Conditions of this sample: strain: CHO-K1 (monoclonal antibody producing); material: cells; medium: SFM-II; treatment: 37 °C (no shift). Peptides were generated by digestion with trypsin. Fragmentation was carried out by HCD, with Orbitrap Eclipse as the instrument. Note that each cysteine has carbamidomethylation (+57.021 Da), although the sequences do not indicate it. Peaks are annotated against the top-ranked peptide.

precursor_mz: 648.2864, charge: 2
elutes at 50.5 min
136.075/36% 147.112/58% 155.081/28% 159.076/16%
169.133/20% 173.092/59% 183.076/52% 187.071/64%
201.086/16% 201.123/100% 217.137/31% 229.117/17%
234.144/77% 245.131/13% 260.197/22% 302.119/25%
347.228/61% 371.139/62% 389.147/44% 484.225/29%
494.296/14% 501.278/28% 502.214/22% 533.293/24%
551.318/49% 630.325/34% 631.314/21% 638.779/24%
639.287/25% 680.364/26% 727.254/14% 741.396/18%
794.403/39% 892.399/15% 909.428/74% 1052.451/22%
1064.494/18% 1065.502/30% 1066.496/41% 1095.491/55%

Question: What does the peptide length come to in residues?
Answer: Its length is 12 residues.

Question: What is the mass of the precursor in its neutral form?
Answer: A neutral mass of 1294.558 Da follows from (m/z − 1.00728) × 2.

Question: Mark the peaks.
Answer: y1 147.112; int(GE-CO) 159.076; a2 173.092; b2-H2O 183.076; int(GE) 187.071; b2 201.086; int(LS) 201.123; y2 234.144; y3 347.228; y4 494.296; y5 551.318; parent-H2O^2 639.287; y6 680.364; b7-H2O 727.254; y7 794.403; y8-NH3 892.399; y8 909.428; y10 1095.491

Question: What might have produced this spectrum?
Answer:
  EAGEDNEGFLSK, probability 0.99

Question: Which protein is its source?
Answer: DnaJ homolog subfamily A member 3, mitochondrial (Dnaja3, A0A8C2QMJ0), residues 462 to 473; number of other genes with the same peptide: 1.

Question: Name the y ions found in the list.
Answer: y1, y2, y3, y4, y5, y6, y7, y8 and y10.

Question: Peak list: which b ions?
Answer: b2.